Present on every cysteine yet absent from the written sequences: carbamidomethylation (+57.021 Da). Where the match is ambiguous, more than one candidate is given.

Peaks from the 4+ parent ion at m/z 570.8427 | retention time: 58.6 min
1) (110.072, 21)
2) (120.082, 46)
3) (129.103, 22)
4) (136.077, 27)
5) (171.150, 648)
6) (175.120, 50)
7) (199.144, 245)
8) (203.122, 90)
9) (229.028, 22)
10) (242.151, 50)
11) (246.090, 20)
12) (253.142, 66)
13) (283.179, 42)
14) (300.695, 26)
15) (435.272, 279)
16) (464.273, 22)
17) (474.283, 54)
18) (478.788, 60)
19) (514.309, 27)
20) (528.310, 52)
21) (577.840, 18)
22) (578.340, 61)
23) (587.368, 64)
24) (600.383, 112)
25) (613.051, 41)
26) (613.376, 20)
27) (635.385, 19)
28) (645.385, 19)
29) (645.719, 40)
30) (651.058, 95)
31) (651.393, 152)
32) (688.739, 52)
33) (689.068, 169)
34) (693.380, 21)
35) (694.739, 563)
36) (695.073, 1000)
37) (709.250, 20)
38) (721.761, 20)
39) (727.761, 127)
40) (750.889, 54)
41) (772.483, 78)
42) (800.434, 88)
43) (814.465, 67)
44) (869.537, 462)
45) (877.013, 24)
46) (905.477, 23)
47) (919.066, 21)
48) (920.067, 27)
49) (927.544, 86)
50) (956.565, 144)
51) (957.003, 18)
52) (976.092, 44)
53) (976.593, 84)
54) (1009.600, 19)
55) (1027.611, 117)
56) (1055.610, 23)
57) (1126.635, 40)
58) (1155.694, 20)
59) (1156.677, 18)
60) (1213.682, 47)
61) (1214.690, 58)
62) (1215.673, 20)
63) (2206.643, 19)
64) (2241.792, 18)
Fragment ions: a2 at 171.150 | y1 at 175.120 | b2 at 199.144 | int(LQ) at 242.151 | int(MN) at 246.090 | int(PGK) at 283.179 | y7++ at 435.272 | y3 at 474.283 | y8++ at 478.788 | y9++ at 514.309 | y10++ at 578.340 | y4 at 587.368 | y16+++ at 613.051 | y17+++ at 651.058 | y17+++ iso1 at 651.393 | y18+++ at 694.739 | y18+++ iso1 at 695.073 | y19+++ at 727.761 | y6 at 772.483 | b7 at 800.434 | y7 at 869.537 | y16++ at 919.066 | y8 at 956.565 | y17++ at 976.092 | y17++ iso1 at 976.593 | y9-H2O at 1009.600 | y9 at 1027.611
Proposed peptides: {"VVMNSLRVILQASPGKLLWR": 0.99}
Elemental formula: C104H178N30O25S | Protein: Carbonic anhydrase 5B, mitochondrial (CA5B, Q9Y2D0) | Position in protein: 2-21 | Taxon: Homo sapiens | Precursor neutral mass: 2279.342 Da | Residues the ladder does not order: S5-R7, V8-L10, G15-K16, L18-W19

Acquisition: The sample derives from Homo sapiens. Protease: trypsin. Fragmentation was carried out by HCD.